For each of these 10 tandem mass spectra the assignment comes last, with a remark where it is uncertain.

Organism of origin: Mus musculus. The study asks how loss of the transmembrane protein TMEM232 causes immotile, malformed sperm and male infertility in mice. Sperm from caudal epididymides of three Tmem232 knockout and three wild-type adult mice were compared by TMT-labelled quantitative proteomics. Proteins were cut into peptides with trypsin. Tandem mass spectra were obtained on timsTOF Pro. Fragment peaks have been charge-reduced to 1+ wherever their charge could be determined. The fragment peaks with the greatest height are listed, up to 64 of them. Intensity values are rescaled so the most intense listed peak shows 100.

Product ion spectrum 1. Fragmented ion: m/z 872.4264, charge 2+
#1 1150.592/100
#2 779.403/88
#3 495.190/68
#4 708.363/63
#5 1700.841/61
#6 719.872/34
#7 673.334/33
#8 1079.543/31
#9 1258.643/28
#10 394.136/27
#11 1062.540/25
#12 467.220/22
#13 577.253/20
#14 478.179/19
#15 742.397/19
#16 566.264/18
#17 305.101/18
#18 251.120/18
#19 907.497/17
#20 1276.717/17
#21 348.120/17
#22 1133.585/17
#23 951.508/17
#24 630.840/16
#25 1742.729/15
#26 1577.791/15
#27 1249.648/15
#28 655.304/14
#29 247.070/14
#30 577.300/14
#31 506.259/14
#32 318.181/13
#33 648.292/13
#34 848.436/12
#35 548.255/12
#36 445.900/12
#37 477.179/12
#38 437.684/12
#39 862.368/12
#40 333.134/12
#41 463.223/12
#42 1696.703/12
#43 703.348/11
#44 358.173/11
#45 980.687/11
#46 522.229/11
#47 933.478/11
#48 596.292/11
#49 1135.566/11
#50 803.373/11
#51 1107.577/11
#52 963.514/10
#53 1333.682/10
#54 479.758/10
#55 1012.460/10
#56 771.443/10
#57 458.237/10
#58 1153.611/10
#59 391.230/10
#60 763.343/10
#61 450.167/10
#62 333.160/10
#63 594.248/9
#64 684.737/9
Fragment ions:
a(2): 251.120
internal MDT: 348.120
b(3): 394.136
y(3): 467.220
b(4)-H2O: 477.179
b(4): 495.190
a(5): 566.264
b(5): 594.248
y(5): 708.363
y(6): 779.403
y(7)-NH3: 933.478
y(8): 1079.543
y(9): 1150.592
y(10): 1249.648
y(11)-NH3: 1333.682
Interpretation: FMDTVAEK[Carbamyl]ALQEYR (prob. 90%)
Monoisotopic mass: 1742.8298 Da
Neutral mass: 1742.838 Da

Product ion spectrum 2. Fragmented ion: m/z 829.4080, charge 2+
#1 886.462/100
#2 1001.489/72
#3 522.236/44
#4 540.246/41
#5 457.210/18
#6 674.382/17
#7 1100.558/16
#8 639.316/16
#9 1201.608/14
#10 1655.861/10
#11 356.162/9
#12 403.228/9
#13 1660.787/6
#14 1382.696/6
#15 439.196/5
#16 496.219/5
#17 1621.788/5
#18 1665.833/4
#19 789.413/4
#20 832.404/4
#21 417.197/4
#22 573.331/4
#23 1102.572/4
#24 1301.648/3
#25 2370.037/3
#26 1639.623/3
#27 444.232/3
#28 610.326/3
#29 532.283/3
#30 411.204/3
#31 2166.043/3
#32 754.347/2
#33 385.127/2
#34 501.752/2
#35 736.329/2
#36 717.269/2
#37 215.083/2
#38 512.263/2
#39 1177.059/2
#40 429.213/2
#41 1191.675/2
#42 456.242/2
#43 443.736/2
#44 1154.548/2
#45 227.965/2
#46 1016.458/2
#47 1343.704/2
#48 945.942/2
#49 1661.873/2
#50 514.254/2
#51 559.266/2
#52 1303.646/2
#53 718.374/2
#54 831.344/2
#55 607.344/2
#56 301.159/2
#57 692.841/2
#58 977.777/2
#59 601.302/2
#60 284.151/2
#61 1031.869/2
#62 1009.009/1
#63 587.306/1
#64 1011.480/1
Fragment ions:
a(2): 215.083
b(3): 356.162
y(3): 403.228
internal TTVD: 417.197
a(4): 429.213
b(4)-H2O: 439.196
y(8)^2: 443.736
b(4): 457.210
b(5)-H2O: 540.246
y(5): 573.331
y(11)^2: 601.302
b(6)-H2O: 639.316
y(6): 674.382
b(7)-H2O: 754.347
y(7): 789.413
y(8): 886.462
y(9): 1001.489
y(10): 1100.558
y(11): 1201.608
Interpretation: C[Pyro-carbamidomethyl]VLTTVDPDTGIIDR (prob. 70%)
Neutral mass: 1656.801 Da

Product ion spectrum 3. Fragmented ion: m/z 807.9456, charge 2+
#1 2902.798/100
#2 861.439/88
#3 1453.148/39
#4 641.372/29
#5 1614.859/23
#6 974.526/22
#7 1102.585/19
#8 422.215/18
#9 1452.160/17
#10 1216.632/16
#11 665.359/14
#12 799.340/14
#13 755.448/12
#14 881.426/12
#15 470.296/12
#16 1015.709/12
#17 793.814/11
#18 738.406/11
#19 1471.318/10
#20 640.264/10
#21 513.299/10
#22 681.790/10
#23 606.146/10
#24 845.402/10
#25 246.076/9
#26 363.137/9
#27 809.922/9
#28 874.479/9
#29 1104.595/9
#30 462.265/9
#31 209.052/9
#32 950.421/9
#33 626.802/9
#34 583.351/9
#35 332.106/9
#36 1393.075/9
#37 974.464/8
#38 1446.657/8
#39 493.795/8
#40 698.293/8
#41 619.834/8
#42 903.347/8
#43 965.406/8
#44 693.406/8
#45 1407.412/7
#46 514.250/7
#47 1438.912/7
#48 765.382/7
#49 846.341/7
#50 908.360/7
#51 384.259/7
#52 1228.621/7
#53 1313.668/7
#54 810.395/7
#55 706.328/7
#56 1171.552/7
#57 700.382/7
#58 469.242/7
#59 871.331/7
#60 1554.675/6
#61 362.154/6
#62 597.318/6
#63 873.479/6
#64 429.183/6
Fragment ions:
y(8)-H2O^2: 422.215
y(4): 462.265
b(5): 513.299
b(6): 641.372
y(12)^2: 665.359
y(8): 861.439
y(9): 974.526
y(10): 1102.585
y(11): 1216.632
Interpretation: TAILNQIPSQSSSIR (prob. 90%)
Monoisotopic mass: 1613.8737 Da
Neutral mass: 1613.877 Da
Peptide ends: one end was not made by the enzyme

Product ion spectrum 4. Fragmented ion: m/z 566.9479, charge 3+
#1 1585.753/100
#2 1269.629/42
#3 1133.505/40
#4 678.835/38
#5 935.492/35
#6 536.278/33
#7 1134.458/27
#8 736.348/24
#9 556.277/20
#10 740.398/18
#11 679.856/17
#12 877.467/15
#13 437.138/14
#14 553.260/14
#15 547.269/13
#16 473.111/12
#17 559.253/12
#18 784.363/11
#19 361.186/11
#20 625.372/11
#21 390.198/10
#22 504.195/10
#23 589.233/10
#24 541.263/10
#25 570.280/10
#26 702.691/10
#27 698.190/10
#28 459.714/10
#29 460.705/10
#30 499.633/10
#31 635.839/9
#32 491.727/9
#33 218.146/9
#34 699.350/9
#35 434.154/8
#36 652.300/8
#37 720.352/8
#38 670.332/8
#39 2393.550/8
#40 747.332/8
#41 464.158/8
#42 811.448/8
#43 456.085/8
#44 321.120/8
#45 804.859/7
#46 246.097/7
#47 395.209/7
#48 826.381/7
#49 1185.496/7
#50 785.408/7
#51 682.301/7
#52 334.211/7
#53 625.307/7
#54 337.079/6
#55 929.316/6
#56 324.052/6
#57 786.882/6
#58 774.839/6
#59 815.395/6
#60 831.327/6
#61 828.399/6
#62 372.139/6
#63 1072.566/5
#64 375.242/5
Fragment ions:
y(9)^2: 536.278
y(5): 625.372
y(12)-NH3^2: 670.332
y(12)^2: 678.835
y(13)^2: 736.348
y(6): 740.398
b(7)-H2O: 747.332
y(14)-H2O^2: 784.363
y(7): 877.467
y(11): 1269.629
y(14): 1585.753
Interpretation: INDSPTHGHDIHVTR (prob. 99%)
Monoisotopic mass: 1697.8234 Da
Neutral mass: 1697.822 Da
Peptide ends: one end was not made by the enzyme

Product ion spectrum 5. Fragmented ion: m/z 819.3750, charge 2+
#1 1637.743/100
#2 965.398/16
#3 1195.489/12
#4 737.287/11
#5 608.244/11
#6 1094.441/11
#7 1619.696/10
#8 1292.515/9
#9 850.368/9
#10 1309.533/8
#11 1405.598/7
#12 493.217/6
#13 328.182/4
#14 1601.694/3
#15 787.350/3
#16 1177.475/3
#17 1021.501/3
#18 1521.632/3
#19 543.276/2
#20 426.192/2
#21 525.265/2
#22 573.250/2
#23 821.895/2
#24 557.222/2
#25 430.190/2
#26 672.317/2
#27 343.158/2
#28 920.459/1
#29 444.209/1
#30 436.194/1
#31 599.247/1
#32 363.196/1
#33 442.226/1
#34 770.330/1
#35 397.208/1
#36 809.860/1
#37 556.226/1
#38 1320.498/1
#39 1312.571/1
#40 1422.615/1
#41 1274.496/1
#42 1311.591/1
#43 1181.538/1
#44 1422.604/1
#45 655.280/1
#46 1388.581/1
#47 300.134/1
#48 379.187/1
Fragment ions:
y(3): 363.196
y(8): 920.459
y(9): 1021.501
y(10): 1181.538
parent: 1637.743
Interpretation: M[Oxidation]VVE[Dehydrated]C[Carbamidomethyl]TMNNVVSTR (prob. 40%)
Neutral mass: 1636.735 Da

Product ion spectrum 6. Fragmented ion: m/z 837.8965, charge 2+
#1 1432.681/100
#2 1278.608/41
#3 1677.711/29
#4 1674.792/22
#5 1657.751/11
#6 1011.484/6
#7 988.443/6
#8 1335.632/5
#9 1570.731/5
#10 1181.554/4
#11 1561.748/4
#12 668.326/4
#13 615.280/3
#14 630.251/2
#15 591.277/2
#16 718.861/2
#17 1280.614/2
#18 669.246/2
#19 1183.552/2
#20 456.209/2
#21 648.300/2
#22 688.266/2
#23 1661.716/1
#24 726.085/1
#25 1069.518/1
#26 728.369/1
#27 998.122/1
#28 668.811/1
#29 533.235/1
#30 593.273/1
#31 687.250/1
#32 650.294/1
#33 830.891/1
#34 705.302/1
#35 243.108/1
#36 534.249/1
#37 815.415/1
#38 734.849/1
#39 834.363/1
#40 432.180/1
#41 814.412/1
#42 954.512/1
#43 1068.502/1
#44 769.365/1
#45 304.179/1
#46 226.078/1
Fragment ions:
b(2)-NH3: 226.078
b(2): 243.108
y(13)^2: 591.277
y(15)^2: 668.326
y(8): 728.369
y(11): 1011.484
y(12): 1068.502
y(13): 1181.554
y(14): 1278.608
y(15): 1335.632
y(16): 1432.681
parent: 1674.792
Interpretation: NQPGPP[Oxidation]GP[Oxidation]P[Oxidation]GPP[Oxidation]GSAGAR (prob. 35%)
Neutral mass: 1673.778 Da

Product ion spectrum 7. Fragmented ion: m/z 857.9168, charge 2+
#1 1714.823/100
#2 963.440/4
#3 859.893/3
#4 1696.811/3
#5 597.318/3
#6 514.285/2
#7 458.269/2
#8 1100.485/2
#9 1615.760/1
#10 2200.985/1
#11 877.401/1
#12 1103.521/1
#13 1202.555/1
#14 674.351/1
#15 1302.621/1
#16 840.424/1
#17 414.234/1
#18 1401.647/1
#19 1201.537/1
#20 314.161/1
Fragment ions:
y(4): 458.269
b(5): 514.285
b(6)-H2O: 597.318
y(6): 674.351
y(9): 963.440
y(10): 1100.485
y(11): 1201.537
y(13): 1401.647
parent: 1714.823
Interpretation: [Delta:H(2)C(2)]-VSTVTTHSSDSEVPSR (prob. 35%)
Neutral mass: 1713.819 Da

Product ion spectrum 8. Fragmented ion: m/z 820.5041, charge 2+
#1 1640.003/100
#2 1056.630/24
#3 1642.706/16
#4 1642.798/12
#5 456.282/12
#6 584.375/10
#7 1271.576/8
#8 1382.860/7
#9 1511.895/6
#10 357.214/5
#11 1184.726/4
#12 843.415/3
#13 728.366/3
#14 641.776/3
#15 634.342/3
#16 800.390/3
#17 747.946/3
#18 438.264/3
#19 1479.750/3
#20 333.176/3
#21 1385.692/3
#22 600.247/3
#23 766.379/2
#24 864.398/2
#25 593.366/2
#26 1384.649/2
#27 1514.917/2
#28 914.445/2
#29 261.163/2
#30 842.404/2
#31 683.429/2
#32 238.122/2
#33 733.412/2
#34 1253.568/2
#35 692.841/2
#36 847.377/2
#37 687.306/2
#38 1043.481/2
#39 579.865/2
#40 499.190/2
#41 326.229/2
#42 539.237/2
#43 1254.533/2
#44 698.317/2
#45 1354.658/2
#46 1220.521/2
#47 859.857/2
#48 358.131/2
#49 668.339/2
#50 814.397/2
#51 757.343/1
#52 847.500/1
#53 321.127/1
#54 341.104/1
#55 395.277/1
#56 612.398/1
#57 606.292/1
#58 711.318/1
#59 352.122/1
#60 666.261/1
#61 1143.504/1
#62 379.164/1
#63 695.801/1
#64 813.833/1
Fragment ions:
y(3): 333.176
b(3): 357.214
b(4): 456.282
b(5): 584.375
y(6): 634.342
y(13)-NH3^2: 683.429
y(7): 733.412
y(14)-NH3^2: 747.946
y(10): 1056.630
y(11): 1184.726
y(13): 1382.860
y(14): 1511.895
parent: 1640.003
Interpretation: KEVVKPLLVSTLGEK (prob. 99%)
Monoisotopic mass: 1638.9920 Da
Neutral mass: 1638.994 Da
Peptide ends: one end was not made by the enzyme

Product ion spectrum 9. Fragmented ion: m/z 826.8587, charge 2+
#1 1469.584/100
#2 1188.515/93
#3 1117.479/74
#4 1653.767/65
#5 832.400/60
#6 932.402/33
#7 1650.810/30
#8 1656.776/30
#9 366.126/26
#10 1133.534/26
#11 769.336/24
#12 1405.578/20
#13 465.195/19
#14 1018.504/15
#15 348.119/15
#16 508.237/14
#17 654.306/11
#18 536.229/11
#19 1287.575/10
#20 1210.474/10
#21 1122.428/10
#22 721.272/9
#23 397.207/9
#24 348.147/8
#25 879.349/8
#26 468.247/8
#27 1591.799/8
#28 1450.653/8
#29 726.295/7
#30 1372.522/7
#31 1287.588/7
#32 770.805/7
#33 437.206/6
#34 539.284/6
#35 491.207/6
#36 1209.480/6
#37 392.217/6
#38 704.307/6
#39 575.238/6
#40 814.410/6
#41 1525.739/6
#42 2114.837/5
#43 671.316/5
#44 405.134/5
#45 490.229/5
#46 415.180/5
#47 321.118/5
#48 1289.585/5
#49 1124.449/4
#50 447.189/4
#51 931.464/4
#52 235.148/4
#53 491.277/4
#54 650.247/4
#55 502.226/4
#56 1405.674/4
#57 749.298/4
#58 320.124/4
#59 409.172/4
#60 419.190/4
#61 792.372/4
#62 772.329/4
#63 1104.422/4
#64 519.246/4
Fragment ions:
b(3)-H2O: 348.119
b(3): 366.126
y(3): 397.207
a(4): 437.206
b(4)-H2O: 447.189
b(4): 465.195
y(4): 468.247
a(5): 508.237
b(5): 536.229
y(5): 539.284
b(6)-H2O: 575.238
y(6): 654.306
y(7): 769.336
y(8): 932.402
y(10): 1117.479
y(11): 1188.515
y(12): 1287.588
y(13): 1450.653
Interpretation: N[Deamidated]SYVAGQYDDAASYK (prob. 95%)
Monoisotopic mass: 1651.7002 Da
Neutral mass: 1651.703 Da

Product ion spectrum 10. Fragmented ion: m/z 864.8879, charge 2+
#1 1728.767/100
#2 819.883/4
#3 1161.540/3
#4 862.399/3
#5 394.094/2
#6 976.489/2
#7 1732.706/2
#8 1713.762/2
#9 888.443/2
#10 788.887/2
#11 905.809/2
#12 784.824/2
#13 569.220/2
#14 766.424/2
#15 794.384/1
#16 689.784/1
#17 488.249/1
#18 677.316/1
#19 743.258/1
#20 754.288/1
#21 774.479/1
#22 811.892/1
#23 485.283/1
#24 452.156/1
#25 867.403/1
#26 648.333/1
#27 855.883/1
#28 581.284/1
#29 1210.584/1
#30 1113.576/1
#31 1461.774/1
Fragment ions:
b(8)^2: 488.249
b(10)^2: 581.284
y(6): 754.288
parent-H2O^2: 855.883
b(7): 862.399
b(10): 1161.540
parent: 1728.767
Interpretation: LRENYGELADC[Carbamidomethyl]C[Carbamidomethyl]TK (prob. 60%)
Neutral mass: 1727.761 Da